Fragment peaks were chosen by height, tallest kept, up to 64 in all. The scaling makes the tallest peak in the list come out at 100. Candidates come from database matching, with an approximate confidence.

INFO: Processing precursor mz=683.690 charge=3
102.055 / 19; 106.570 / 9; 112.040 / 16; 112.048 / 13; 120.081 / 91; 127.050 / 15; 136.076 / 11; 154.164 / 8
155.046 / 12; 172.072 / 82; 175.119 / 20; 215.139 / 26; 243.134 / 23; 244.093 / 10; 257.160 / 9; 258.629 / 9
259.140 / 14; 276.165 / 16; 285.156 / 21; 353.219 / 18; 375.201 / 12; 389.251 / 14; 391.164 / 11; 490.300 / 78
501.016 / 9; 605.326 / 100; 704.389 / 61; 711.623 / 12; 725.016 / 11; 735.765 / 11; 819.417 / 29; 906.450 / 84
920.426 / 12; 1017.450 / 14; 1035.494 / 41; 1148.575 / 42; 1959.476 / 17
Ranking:
* GNLLENFILESDVDTITR 0.99
PTMs: none
Monoisotopic mass: 2048.0426 Da
Intensity explained: 81%
Bond coverage: 12 of 17
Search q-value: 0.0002
Source protein: Transcription elongation factor GreA (greA, S5ZYJ4)
Position in protein: 673-690
Order not fixed by the main ion series: G1-N2, L4-I8
Identified fragments: immonium E = 102.055, immonium F = 120.081, b_2-17 = 155.046, b_2 = 172.072, y_1 = 175.119, int TI = 215.139, int LE = 243.134, int EN = 244.093, a_3 = 257.160, y_2-17 = 259.140, y_2 = 276.165, b_3 = 285.156, int NFI = 375.201, y_3 = 389.251, int ENF = 391.164, y_4 = 490.300, y_5 = 605.326, y_6 = 704.389, y_7 = 819.417, y_8 = 906.450, y_9 = 1035.494, y_10 = 1148.575

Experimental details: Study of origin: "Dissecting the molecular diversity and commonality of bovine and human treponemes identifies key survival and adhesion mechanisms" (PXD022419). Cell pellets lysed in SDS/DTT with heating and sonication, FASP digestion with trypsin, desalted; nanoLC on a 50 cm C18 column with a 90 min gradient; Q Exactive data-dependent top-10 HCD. Sample conditions: organism: Treponema pedis; material: cell pellet. Proteolysis: trypsin. Measurements were performed with Q Exactive as the instrument.